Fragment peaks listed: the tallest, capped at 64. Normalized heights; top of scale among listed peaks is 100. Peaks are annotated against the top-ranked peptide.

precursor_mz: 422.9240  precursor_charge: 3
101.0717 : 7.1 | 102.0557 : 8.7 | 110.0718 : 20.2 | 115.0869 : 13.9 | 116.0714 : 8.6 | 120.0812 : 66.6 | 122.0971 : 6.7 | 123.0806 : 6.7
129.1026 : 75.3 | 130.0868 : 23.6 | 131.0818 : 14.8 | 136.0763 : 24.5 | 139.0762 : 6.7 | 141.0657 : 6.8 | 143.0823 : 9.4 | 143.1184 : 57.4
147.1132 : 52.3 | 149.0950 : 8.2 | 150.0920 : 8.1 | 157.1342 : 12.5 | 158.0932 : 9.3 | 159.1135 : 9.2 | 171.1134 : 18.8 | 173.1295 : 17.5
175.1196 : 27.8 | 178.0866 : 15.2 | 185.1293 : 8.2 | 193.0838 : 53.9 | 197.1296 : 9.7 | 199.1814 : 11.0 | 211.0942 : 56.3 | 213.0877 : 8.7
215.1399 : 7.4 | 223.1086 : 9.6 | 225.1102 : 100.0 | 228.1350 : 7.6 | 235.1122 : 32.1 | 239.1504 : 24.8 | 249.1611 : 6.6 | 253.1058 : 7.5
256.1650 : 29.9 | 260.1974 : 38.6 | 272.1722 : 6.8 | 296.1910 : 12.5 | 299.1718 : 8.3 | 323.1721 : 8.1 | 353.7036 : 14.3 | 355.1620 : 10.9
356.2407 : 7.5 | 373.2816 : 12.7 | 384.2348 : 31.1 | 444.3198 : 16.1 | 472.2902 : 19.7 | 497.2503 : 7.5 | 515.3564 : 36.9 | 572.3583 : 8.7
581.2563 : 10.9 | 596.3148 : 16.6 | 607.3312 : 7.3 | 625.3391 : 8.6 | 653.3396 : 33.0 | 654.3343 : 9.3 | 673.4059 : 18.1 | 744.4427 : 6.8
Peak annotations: y1 = 147.1132 | y2 = 260.1974 | y3 = 373.2816 | y4 = 444.3198 | y5 = 515.3564 | b3 = 384.2348 | b5 = 596.3148 | b6 = 653.3396 | y1-H2O = 129.1026 | y1-NH3 = 130.0868 | b2-NH3 = 239.1504 | a3 = 356.2407 | a6 = 625.3391 | int. GVA = 228.1350 | int. AAI = 256.1650 | int. GVAA = 299.1718 | int. RQPD = 497.2503 | immonium Q = 101.0717
Candidates:
* VRQPDGVAAIIK (confidence 99%)
Monoisotopic mass: 1265.7456 Da
Precursor mass error: +3.6 ppm
Protein's organism: Nitrospira moscoviensis
Observed mass: 1265.750 Da
Order not fixed by the main ion series: V1-Q3, P4-D5

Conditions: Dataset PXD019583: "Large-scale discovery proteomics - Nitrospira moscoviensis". In terms of species, the sample is from Nitrospira moscoviensis. The sample: strain: M-1; genome: NZ_CP011801.1; material: cells; medium: NOB mineral salts medium with nitrite; setting: membrane bioreactor, steady state; extract: membrane protein fraction (DDM solubilised). The proteins were cleaved with trypsin. Mass spectrometer used: Q Exactive.